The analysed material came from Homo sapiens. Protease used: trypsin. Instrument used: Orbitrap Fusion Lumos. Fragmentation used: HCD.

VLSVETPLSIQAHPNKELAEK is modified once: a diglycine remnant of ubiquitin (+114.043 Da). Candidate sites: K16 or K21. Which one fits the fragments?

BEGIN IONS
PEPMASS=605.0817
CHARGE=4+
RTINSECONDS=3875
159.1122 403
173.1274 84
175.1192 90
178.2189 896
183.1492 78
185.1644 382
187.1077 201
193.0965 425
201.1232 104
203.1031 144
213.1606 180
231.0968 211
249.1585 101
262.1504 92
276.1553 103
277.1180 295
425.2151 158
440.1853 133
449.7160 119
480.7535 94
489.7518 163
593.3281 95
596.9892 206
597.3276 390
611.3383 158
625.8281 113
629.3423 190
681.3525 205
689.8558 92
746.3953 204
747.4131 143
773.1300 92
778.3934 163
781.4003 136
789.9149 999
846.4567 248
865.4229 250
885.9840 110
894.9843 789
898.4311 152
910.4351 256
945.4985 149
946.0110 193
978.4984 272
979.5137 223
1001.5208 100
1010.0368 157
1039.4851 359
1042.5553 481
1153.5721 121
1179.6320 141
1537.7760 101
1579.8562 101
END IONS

Localized to K16: VLSVETPLSIQAHPNK(+114.04)ELAEK. Judged by y2+ at 276.1553 and b17++ at 979.5137, the fit is to K16 and not to K21.

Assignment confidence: 95%
Assigned peaks: 276.16 = y2+, 945.50 = y7+, 1042.56 = y8+, 1179.63 = y9+, 625.83 = y10++, 689.86 = y11++, 746.40 = y12++, 789.91 = y13++, 846.46 = y14++, 894.98 = y15++, 596.99 = y15+++, 1010.04 = y17++, 213.16 = b2+, 629.34 = b6+, 979.51 = b17++, 681.35 = y11-NH3++, 781.40 = y13-NH3++, 885.98 = y15-H2O++, 1001.52 = y17-NH3++, 611.34 = b6-H2O+, 185.16 = a2+, 159.11 = internal SV-CO, 173.13 = internal LS-CO, 187.11 = internal SV, 201.12 = internal LS, 203.10 = internal ET-CO, 231.10 = internal ET, 597.33 = y15+++ M+1